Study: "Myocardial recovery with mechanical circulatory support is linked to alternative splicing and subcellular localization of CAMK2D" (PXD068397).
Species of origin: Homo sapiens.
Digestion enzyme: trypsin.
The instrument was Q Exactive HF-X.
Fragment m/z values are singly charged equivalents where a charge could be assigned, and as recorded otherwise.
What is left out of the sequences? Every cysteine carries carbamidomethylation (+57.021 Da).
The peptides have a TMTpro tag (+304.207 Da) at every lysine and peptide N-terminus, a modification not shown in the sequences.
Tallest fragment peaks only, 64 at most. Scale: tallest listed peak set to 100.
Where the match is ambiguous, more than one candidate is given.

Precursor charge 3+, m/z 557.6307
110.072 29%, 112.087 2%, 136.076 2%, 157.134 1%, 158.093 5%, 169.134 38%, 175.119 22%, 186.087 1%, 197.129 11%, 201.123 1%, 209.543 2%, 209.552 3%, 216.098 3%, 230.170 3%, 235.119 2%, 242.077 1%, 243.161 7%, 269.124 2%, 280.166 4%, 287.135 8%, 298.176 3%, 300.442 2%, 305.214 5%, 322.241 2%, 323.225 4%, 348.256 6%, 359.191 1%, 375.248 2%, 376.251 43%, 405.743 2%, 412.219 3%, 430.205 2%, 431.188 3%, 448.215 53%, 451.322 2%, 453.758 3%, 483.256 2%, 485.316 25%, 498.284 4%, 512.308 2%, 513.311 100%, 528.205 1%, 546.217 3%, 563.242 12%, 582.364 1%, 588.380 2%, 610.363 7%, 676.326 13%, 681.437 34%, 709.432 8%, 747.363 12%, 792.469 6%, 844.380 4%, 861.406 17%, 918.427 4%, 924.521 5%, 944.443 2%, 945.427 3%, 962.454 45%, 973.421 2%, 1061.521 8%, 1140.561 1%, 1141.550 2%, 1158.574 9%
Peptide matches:
* AHPVTNAIDGSER: secure
Modified residues: only the fixed ones
Matched intensity: 92%
Bonds covered: 10 of 12
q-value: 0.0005
Protein: Laminin subunit alpha-3 (LAMA3, Q16787)
Location: 113-125
Species: Homo sapiens
Measured neutral mass: 1669.870 Da
Order not fixed by the main ion series: G10-E12
Fragment assignments: 110.072 (imm H); 112.087 (imm R-NH3); 158.093 (y1-NH3); 169.134 (int PV-CO); 175.119 (y1); 186.087 (int NA); 197.129 (int PV); 201.123 (int VT); 216.098 (y4-NH3++); 235.119 (int HP); 280.166 (int PVT-H2O); 287.135 (y2-NH3); 298.176 (int PVT); 305.214 (intact tag); 348.256 (a1); 376.251 (b1); 405.743 (b5++); 412.219 (int PVTN); 430.205 (y4-H2O); 431.188 (y4-NH3); 448.215 (y4); 453.758 (b6-H2O++); 483.256 (int PVTNA); 485.316 (a2); 498.284 (b7++); 513.311 (b2); 546.217 (y5-NH3); 563.242 (y5); 582.364 (a3); 610.363 (b3); 676.326 (y6); 681.437 (a4); 709.432 (b4); 747.363 (y7); 792.469 (b5-H2O); 844.380 (y8-NH3); 861.406 (y8); 924.521 (b6); 944.443 (y9-H2O); 945.427 (y9-NH3); 962.454 (y9); 1061.521 (y10); 1140.561 (y11-H2O); 1141.550 (y11-NH3); 1158.574 (y11)